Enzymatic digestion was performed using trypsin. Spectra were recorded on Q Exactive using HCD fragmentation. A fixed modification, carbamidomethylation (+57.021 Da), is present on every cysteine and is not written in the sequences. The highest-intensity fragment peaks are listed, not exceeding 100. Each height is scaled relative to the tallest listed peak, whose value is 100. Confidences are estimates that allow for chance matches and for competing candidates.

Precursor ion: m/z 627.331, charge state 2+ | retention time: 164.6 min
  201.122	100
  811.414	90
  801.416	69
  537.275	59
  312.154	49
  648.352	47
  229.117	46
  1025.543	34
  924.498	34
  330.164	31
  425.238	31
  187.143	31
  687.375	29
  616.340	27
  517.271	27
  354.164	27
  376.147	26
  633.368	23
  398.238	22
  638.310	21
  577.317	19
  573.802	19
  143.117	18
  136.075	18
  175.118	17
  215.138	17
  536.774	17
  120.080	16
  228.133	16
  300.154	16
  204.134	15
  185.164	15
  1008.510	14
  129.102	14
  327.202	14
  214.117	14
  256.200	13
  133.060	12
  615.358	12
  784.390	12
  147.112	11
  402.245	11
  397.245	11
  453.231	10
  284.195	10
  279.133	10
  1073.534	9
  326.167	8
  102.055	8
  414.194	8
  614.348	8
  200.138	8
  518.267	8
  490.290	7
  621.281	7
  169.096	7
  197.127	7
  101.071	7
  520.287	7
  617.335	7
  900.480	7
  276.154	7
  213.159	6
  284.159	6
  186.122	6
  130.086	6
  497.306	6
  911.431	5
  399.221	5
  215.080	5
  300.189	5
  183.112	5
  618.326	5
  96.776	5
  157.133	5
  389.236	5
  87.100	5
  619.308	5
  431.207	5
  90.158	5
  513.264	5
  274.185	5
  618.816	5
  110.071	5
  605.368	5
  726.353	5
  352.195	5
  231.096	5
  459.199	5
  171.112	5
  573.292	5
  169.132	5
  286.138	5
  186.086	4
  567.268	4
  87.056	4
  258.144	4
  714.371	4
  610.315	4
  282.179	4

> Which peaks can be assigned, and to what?
Imm-N 87.056; Imm-Q 101.071; Imm-E 102.055; y1 175.118; y2 274.185; y5-NH3++ 300.154; a3 326.167; b3 354.164; y3 402.245; a4 425.238; b4 453.231; y4 517.271; b5 567.268; a6 610.315; y5 616.340; precursor-H2O++ 618.326; precursor-NH3++ 618.816; b6-NH3 621.281; b6 638.310; y6 687.375; y7-NH3 784.390; y7 801.416; y8 900.480

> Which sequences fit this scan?
[Gln->pyro-Glu]-QELVNAVDQVR, probability 90%

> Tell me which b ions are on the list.
b3, b4, b5 and b6.

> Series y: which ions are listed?
y1, y2, y3, y4, y5, y6, y7 and y8.

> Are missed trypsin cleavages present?
Zero missed sites.

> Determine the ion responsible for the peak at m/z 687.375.
m/z 687.375 corresponds to y6, i.e. the last 6 residues (AVDQVR), charge 1+.